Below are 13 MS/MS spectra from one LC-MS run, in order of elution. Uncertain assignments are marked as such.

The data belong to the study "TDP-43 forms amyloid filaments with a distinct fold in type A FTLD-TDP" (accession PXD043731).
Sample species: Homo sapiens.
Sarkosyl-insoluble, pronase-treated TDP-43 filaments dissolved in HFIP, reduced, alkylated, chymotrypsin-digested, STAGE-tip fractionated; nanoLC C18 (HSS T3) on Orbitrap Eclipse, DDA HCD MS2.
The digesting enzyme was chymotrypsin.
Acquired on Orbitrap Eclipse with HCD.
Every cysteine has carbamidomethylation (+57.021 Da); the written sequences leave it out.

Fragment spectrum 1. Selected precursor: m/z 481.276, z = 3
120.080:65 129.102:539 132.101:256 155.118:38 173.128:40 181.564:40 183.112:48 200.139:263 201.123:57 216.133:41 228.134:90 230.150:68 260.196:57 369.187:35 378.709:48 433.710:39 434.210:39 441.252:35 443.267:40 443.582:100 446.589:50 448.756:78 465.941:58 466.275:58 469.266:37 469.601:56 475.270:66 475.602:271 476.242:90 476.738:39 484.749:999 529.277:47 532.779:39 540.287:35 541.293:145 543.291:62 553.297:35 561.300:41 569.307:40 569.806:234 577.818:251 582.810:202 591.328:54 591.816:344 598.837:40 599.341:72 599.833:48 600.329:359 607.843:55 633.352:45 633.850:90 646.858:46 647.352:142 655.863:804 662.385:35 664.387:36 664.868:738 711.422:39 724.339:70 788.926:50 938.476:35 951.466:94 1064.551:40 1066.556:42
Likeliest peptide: NLSERRPDITKL (confidence 95%)
Protein match: Tensin-1 (TNS1, Q9HBL0)
Annotation: 132.101 [y1], 173.128 [int. LS-CO], 183.112 [int. LS-H2O], 200.139 [a2], 201.123 [int. LS], 228.134 [b2], 230.150 [int. TK], 260.196 [y2], 369.187 [int. RPD], 378.709 [b6++], 475.270 [precursor-H2O+++], 475.602 [precursor-NH3+++], 484.749 [b8++], 532.779 [b9-NH3++], 541.293 [b9++], 582.810 [b10-H2O++], 591.816 [b10++], 598.837 [y10-H2O++], 607.843 [y10++], 646.858 [b11-H2O++], 647.352 [b11-NH3++], 655.863 [b11++], 664.387 [y11++], 951.466 [b8-NH3], 1064.551 [b9-NH3]

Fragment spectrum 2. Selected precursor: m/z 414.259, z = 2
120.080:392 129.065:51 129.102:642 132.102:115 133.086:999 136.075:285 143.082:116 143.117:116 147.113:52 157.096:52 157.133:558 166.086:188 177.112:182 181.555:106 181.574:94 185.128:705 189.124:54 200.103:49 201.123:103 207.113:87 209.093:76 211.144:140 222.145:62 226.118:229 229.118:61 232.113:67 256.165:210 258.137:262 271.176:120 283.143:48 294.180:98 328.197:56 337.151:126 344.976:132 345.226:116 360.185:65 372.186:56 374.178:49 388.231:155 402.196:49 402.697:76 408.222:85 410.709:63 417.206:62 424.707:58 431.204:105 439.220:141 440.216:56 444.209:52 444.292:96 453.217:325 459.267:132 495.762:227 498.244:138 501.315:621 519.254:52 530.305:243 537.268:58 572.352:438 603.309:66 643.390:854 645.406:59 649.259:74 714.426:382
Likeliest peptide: LAAAGVGRL (confidence 98%)
Protein match: Adenylyltransferase and sulfurtransferase MOCS3 (MOCS3, O95396)
Annotation: 132.102 [y1], 157.133 [a2], 185.128 [b2], 200.103 [int. AAG], 256.165 [b3], 271.176 [y2-NH3], 328.197 [y3-NH3], 345.226 [y3], 444.292 [y4], 501.315 [y5], 572.352 [y6], 643.390 [y7], 714.426 [y8]

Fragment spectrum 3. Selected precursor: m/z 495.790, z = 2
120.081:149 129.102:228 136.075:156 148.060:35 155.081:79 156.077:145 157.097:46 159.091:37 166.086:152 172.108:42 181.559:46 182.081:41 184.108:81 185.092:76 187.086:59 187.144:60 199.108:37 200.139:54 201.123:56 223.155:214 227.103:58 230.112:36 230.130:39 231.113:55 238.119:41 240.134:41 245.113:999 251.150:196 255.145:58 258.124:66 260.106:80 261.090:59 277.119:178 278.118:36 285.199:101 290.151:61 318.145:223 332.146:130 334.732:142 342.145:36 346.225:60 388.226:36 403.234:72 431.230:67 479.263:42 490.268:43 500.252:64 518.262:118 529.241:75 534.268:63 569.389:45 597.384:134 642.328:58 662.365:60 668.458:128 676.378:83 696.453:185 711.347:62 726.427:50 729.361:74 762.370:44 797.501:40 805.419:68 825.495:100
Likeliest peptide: KRQALVEF (confidence 85%)
Annotation: 120.081 [immonium F], 166.086 [y1], 277.119 [y2-H2O], 569.389 [a5], 597.384 [b5], 668.458 [a6], 696.453 [b6], 797.501 [a7], 825.495 [b7]

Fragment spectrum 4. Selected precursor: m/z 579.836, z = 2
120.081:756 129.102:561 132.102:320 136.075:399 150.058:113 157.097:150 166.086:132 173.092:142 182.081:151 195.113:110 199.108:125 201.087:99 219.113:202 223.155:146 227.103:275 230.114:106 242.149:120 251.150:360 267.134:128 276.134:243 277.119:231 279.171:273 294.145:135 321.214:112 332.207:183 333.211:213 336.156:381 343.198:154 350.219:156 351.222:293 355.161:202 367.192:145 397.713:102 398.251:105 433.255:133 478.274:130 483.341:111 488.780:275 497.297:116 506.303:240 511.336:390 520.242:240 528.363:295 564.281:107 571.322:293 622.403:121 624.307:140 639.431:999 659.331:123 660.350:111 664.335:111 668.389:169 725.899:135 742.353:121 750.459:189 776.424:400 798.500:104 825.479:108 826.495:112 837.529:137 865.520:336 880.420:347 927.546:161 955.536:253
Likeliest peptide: RIQLKPEQF (confidence 90%)
Protein match: 7SK snRNA methylphosphate capping enzyme (MEPCE, Q7L2J0)
Annotation: 120.081 [immonium F], 166.086 [y1], 276.134 [y2-H2O], 277.119 [y2-NH3], 294.145 [y2], 355.161 [int. PEQ], 398.251 [b3], 483.341 [a4], 488.780 [b8-NH3++], 497.297 [b8++], 511.336 [b4], 520.242 [y4], 571.322 [precursor-NH3++], 622.403 [b5-NH3], 639.431 [b5], 837.529 [a7], 865.520 [b7]

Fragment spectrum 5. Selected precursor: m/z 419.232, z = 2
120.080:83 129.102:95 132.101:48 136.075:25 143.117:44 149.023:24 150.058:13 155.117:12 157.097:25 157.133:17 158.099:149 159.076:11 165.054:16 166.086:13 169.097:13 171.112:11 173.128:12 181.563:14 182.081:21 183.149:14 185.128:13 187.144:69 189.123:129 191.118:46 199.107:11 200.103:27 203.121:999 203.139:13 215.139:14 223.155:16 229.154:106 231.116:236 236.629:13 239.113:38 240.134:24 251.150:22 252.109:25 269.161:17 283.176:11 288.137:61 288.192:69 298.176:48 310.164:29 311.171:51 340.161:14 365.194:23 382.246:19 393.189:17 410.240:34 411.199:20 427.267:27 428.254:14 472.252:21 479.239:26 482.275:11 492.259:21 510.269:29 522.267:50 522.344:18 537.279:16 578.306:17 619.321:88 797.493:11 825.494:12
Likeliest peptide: no reliable match

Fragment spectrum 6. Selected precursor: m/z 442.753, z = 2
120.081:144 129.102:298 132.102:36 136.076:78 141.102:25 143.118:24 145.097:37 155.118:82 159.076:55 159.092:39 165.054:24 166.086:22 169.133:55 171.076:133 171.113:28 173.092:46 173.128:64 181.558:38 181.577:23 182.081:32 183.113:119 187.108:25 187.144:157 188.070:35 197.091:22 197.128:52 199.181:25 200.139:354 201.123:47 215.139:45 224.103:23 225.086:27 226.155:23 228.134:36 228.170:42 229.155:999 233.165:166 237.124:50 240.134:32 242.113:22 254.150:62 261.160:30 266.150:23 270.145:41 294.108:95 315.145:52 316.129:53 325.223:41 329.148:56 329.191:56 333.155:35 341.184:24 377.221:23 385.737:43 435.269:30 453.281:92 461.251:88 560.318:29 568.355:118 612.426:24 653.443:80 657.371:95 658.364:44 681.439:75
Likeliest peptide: NLPVKQW (confidence 90%)
Protein match: Dolichyl pyrophosphate Man9GlcNAc2 alpha-1,3-glucosyltransferase (ALG6, Q9Y672)
Annotation: 159.092 [immonium W], 200.139 [a2], 228.134 [b2], 315.145 [y2-H2O], 316.129 [y2-NH3], 329.191 [y5++], 333.155 [y2], 377.221 [y6-NH3++], 461.251 [y3], 560.318 [y4], 657.371 [y5]

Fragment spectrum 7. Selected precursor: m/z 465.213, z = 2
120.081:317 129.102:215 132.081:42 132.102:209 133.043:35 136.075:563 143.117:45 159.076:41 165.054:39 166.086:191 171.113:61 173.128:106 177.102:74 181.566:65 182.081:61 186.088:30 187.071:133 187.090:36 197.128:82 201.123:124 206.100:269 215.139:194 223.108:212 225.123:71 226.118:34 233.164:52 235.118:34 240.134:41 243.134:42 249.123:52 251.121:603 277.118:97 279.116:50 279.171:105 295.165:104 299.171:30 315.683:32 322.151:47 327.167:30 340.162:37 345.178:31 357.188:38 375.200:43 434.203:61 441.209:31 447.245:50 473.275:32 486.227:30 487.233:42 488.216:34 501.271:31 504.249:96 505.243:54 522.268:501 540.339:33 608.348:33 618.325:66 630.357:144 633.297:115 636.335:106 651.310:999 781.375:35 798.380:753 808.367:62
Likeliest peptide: MFEAREF (confidence 85%)
Protein match: Staphylococcal nuclease domain-containing protein 1 (SND1, Q7KZF4)
Annotation: 120.081 [immonium F], 166.086 [y1], 251.121 [a2], 277.118 [y2-H2O], 279.116 [b2], 357.188 [int. EAR], 434.203 [y3-NH3], 505.243 [y4-NH3], 522.268 [y4], 633.297 [y5-H2O], 651.310 [y5], 798.380 [y6]

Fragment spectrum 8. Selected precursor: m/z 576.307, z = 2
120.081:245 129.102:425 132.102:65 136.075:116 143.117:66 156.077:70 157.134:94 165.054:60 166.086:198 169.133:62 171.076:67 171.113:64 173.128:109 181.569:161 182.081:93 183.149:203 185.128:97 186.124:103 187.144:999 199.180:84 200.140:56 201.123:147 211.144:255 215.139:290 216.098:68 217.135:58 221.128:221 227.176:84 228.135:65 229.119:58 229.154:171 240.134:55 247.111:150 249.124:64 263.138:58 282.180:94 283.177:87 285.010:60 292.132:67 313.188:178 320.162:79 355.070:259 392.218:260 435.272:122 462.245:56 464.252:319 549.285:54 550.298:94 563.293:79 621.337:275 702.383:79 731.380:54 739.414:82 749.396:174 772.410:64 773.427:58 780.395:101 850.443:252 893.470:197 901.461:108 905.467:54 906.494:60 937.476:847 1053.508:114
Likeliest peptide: TLSTQADRLF (confidence 99%)
Protein match: Brefeldin A-inhibited guanine nucleotide-exchange protein 3 (ARFGEF3, Q5TH69)
Annotation: 120.081 [immonium F], 166.086 [y1], 187.144 [a2], 215.139 [b2], 435.272 [y3], 550.298 [y4], 621.337 [y5], 731.380 [y6-H2O], 749.396 [y6], 850.443 [y7], 937.476 [y8]

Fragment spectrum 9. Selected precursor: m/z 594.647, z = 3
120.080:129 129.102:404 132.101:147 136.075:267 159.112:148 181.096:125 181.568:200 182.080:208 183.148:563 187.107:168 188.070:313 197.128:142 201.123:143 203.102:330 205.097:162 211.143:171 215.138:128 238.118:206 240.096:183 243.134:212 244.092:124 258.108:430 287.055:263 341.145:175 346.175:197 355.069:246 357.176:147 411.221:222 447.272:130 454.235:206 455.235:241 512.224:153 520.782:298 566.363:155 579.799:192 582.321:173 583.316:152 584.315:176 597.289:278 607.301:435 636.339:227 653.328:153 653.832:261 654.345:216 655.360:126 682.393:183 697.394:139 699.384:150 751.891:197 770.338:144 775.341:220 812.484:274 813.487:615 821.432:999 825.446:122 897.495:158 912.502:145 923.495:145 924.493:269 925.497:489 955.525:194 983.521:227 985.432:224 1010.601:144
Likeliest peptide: no reliable match

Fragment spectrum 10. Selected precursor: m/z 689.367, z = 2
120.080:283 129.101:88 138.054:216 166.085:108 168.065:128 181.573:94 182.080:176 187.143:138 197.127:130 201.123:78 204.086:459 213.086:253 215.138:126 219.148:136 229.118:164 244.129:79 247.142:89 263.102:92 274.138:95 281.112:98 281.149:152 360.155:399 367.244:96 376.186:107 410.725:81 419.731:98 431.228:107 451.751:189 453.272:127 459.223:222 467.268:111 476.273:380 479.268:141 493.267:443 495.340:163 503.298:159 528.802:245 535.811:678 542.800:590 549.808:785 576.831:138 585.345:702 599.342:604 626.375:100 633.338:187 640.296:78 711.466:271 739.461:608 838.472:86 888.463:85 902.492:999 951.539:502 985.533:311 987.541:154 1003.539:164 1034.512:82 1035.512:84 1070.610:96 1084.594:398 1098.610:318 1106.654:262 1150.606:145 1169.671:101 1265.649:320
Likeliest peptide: LTENAEVKLVDF (confidence 55%)
Annotation: 120.080 [immonium F], 166.085 [y1], 187.143 [a2], 197.127 [b2-H2O], 215.138 [b2], 263.102 [y2-H2O], 281.112 [y2], 451.751 [y8-H2O++], 493.267 [y4], 640.296 [b6-H2O], 902.492 [y8-H2O]

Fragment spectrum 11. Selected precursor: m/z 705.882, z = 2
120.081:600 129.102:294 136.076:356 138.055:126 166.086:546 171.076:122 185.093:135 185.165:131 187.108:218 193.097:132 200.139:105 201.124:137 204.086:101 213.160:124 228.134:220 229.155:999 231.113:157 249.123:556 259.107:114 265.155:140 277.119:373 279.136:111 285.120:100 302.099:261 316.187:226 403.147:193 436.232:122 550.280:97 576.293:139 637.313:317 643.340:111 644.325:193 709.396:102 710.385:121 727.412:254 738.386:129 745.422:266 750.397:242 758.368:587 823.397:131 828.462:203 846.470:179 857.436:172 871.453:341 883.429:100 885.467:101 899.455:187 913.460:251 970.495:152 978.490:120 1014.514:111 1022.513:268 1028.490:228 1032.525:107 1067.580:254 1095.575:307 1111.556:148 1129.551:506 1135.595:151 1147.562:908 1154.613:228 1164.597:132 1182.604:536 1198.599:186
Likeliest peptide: VLSPRCWPVSPL (confidence 98%)
Protein match: Cullin-9 (CUL9, Q8IWT3)
Annotation: 185.165 [a2], 213.160 [b2], 229.155 [y2], 316.187 [y3], 899.455 [b7], 978.490 [b8-H2O], 1014.514 [y8], 1067.580 [a9], 1095.575 [b9], 1111.556 [y9], 1154.613 [a10], 1164.597 [b10-H2O], 1182.604 [b10], 1198.599 [y10]

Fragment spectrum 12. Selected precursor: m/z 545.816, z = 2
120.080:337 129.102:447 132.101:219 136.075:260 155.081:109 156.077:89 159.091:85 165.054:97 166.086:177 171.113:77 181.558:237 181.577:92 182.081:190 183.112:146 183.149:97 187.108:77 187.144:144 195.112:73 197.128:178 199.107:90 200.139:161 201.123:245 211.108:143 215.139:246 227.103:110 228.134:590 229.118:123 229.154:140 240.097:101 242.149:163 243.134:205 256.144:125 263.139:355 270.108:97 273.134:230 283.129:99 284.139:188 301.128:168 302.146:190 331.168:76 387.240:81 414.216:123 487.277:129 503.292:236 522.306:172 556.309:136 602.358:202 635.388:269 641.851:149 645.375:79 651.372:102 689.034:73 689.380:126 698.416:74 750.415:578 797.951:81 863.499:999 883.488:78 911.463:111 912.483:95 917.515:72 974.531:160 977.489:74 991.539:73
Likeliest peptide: VQIDITRVF (confidence 99%)
Protein match: Nck-associated protein 1 (NCKAP1, Q9Y2A7)
Annotation: 120.080 [immonium F], 166.086 [y1], 200.139 [a2], 211.108 [b2-NH3], 228.134 [b2], 487.277 [y8-H2O++], 522.306 [y4], 635.388 [y5], 750.415 [y6], 863.499 [y7], 974.531 [y8-NH3]

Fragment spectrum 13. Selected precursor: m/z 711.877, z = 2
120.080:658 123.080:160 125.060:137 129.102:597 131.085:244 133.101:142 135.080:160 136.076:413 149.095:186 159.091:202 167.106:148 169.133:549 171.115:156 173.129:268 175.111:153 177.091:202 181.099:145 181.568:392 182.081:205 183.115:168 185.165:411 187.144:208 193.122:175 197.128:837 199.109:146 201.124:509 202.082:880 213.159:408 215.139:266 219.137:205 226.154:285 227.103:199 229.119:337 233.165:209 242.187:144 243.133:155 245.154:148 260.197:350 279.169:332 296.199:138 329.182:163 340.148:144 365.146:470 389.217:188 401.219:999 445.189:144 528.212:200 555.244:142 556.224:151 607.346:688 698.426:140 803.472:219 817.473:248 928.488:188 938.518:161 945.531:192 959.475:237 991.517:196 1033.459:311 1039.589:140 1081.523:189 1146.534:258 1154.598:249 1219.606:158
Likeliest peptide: SNYLQSIEDIKL (confidence 90%)
Protein match: RB1-inducible coiled-coil protein 1 (RB1CC1, Q8TDY2)
Annotation: 136.076 [immonium Y], 202.082 [b2], 242.187 [y2-H2O], 260.197 [y2], 365.146 [b3], 817.473 [y7], 928.488 [y8-NH3], 945.531 [y8], 1033.459 [b9-NH3], 1146.534 [b10-NH3]